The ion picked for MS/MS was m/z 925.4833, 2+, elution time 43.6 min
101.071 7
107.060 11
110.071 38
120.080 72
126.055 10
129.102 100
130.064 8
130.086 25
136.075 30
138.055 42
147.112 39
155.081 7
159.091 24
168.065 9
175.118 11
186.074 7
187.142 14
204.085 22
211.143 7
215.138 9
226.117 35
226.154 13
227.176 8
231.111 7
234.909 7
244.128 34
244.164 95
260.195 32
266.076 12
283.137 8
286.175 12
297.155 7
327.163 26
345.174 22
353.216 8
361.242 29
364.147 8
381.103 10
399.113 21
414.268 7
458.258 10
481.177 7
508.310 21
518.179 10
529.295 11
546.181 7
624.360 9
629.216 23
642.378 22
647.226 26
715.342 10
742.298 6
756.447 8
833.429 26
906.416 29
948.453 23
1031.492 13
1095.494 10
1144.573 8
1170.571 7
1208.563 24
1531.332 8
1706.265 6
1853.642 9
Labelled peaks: 129.102 y1-H2O+; 130.086 y1-NH3+; 147.112 y1+; 226.117 b2-H2O+; 226.154 y2-H2O+; 244.128 b2+; 244.164 y2+; 286.175 int(TIA); 327.163 b3-H2O+; 345.174 b3+; 414.268 y4+; 458.258 b4+; 529.295 b5+; 642.378 b6+; 833.429 y9+; 948.453 y10+; 1031.492 y11-CH4SO+; 1095.494 y11+; 1144.573 y12-CH4SO+
Putative peptide: DKTIALIM(+15.99)N(+0.98)SSGSTGLPK (confident, 99%)
Modified residues: oxidation on M8 and deamidation on N9 | Elemental formula: C78H136N20O29S | Monoisotopic mass: 1848.9503 Da | Explained intensity: 43% | Backbone bonds with an ion: 11 of 17 | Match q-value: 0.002 | Precursor neutral mass: 1848.952 Da

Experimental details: The enzyme used for digestion was trypsin. Instrument: Q Exactive, HCD.